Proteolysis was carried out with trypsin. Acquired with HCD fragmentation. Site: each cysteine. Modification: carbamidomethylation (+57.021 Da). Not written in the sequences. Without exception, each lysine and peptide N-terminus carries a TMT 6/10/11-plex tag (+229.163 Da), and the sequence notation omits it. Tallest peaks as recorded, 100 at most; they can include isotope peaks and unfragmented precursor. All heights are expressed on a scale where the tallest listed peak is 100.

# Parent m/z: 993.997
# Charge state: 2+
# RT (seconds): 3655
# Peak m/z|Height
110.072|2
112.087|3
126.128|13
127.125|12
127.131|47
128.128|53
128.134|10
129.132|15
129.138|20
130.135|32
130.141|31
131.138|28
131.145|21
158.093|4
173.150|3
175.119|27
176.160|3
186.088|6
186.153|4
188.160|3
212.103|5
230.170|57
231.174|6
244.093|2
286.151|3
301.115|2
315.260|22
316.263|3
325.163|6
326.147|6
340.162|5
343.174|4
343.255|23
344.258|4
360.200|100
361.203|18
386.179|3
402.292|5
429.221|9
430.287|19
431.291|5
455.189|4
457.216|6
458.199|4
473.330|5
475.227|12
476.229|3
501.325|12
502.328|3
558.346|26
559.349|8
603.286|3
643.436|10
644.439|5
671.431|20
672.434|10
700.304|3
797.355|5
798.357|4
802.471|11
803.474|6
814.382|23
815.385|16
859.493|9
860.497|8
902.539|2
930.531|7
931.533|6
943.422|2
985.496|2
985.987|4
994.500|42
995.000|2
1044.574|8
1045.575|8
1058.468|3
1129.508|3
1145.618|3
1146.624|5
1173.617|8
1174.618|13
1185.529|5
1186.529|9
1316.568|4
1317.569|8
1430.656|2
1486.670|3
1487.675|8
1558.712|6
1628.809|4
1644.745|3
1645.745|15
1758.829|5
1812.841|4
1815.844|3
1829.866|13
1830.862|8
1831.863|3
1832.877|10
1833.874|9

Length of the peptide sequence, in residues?
17 residues.

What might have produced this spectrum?
LSAGLMGANEPNQDGQR
Probability: 0.99

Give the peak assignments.
imm R-NH3 (112.087), reporter (126.128), reporter (127.125), reporter (127.131), reporter (128.128), reporter (128.134), reporter (129.132), reporter (129.138), reporter (130.135), reporter (130.141), reporter (131.138), reporter (131.145), y1-NH3 (158.093), y1 (175.119), internal AN (186.088), internal PN (212.103), intact tag (230.170), intact tag 13C (231.174), internal NE (244.093), y2-NH3 (286.151), internal QDG (301.115), a1 (315.260), a1 13C (316.263), internal PNQ (340.162), y3-NH3 (343.174), b1 (343.255), b1 13C (344.258), y3 (360.200), y3 13C (361.203), a2 (402.292), b2 (430.287), b2 13C (431.291), internal NEPN (455.189), y4-H2O (457.216), y4-NH3 (458.199), a3 (473.330), y4 (475.227), y4 13C (476.229), b3 (501.325), b3 13C (502.328), b4 (558.346), b4 13C (559.349), y5 (603.286), a5 (643.436), a5 13C (644.439), b5 (671.431), b5 13C (672.434), y6-NH3 (700.304), y7-NH3 (797.355), y7-NH3 13C (798.357), b6 (802.471), b6 13C (803.474), y7 (814.382), y7 13C (815.385), b7 (859.493), b7 13C (860.497), a8 (902.539), b8 (930.531), b8 13C (931.533), y8 (943.422), b9 (1044.574), b9 13C (1045.575), a10 (1145.618), a10 13C (1146.624), b10 (1173.617), y11 (1185.529), y12 (1316.568), y14 (1486.670), y16 (1644.745)

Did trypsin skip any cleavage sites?
None were missed.

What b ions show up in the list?
b1, b2, b3, b4, b5, b6, b7, b8, b9 and b10.